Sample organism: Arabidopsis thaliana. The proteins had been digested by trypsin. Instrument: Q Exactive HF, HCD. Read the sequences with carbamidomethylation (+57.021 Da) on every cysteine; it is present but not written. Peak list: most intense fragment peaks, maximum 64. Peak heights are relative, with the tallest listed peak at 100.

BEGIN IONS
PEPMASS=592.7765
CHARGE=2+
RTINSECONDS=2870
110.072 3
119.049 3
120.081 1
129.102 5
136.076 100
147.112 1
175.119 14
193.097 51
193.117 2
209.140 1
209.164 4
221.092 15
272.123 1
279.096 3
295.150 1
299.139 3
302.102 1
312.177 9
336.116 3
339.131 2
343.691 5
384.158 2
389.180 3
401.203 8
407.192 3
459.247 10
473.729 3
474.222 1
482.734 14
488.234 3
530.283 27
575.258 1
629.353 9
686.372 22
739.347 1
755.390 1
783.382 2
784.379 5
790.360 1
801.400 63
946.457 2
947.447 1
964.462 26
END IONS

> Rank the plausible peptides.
{"GYYN(deam)GVAFHR": "almost certain, 99%"}

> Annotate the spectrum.
ion	m/z
y1+	175.12
y2+	312.18
y3+	459.25
y4+	530.28
y5+	629.35
y6+	686.37
y6++	343.69
y7+	801.40
y7++	401.20
y8+	964.46
y8++	482.73
b2+	221.09
b3+	384.16
y2-NH3+	295.15
y7-NH3+	784.38
y8-NH3++	474.22
a2+	193.10
int. N(deam)GV	272.12
int. YN(deam)	279.10
int. YN(deam)G	336.12
H immonium	110.07
F immonium	120.08
Y immonium	136.08

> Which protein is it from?
Peptidyl-prolyl cis-trans isomerase CYP65 (CYP65, Q9FJX0), residues 378 to 387 (shared; other genes: 3).